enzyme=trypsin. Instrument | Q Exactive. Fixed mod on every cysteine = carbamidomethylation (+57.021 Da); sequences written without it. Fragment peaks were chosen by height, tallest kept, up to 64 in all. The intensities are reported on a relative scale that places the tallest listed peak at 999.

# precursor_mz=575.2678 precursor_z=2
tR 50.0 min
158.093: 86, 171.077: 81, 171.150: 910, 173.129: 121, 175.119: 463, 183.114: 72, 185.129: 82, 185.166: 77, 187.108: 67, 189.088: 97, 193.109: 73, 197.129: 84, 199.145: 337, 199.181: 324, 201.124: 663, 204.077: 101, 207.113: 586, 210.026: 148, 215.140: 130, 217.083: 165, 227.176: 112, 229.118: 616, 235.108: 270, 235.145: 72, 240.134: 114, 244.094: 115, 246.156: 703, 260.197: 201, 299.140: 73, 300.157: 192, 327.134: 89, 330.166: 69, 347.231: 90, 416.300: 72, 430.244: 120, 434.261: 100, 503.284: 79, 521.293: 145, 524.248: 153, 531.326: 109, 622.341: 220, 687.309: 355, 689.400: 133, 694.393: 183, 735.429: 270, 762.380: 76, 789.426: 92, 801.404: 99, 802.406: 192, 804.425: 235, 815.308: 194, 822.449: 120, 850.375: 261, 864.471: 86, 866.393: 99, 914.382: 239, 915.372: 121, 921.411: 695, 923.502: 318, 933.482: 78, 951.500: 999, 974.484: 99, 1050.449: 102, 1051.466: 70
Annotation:
175.119	y1+
246.156	y2+
524.248	y4+
687.309	y5+
850.375	y6+
921.411	y7+
1050.449	y8+
229.118	b2+
300.157	b3+
158.093	y1-NH3+
201.124	a2+
Candidate: VEAYYYDAR (secure, 99%)
Calculated mass: 1148.5138 Da; Share of listed intensity explained: 32%; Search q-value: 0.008